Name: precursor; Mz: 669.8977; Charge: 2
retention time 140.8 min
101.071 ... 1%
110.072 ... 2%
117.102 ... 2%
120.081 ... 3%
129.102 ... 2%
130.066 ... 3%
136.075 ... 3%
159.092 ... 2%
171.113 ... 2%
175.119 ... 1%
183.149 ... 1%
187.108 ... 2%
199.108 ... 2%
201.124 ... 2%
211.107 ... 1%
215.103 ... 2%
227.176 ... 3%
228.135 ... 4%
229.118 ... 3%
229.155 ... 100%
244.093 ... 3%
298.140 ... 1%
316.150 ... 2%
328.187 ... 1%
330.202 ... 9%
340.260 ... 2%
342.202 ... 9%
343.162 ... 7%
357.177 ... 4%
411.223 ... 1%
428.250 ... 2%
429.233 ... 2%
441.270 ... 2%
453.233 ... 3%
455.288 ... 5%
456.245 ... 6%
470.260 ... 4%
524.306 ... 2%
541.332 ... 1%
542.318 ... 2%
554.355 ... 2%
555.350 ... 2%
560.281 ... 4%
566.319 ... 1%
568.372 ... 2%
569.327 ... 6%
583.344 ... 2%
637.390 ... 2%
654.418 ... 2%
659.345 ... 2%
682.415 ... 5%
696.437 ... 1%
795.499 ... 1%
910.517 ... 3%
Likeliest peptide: VQDLLLLDVTPL (firm, 99%)
Elemental formula: C62H107N13O19
Monoisotopic mass: 1337.7806 Da
Matched intensity: 81%
Backbone bonds with an ion: 9 of 11
Stretches of unproven order: V1-Q2, P11-L12
Matched peaks: {"imm. Q": 101.071, "internal-TP-CO": 171.113, "internal-DV-CO": 187.108, "internal-TP": 199.108, "internal-VT": 201.124, "b2-NH3": 211.107, "internal-DV": 215.103, "internal-LL": 227.176, "b2": 228.135, "internal-DL": 229.118, "y2": 229.155, "internal-QD": 244.093, "internal-DVT-H2O": 298.140, "internal-DVT": 316.150, "internal-LDV": 328.187, "y3": 330.202, "internal-LLL": 340.260, "internal-DLL": 342.202, "b3": 343.162, "internal-QDL": 357.177, "a4": 428.250, "internal-LDVT": 429.233, "internal-LLDV": 441.270, "internal-DLLL": 455.288, "b4": 456.245, "internal-QDLL": 470.260, "a5": 541.332, "b5": 569.327, "a6": 654.418, "b6": 682.415, "b7": 795.499, "b8": 910.517}

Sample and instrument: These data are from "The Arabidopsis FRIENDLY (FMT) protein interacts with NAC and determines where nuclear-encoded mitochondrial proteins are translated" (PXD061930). Organism(s): Arabidopsis thaliana. Sample conditions: material: seedlings; time: 8 days growth, 6 h biotin labelling; medium: liquid medium; extract: streptavidin-purified biotinylated proteins, on-bead trypsin digest. Proteolysis: trypsin. Data were collected on Q Exactive Plus.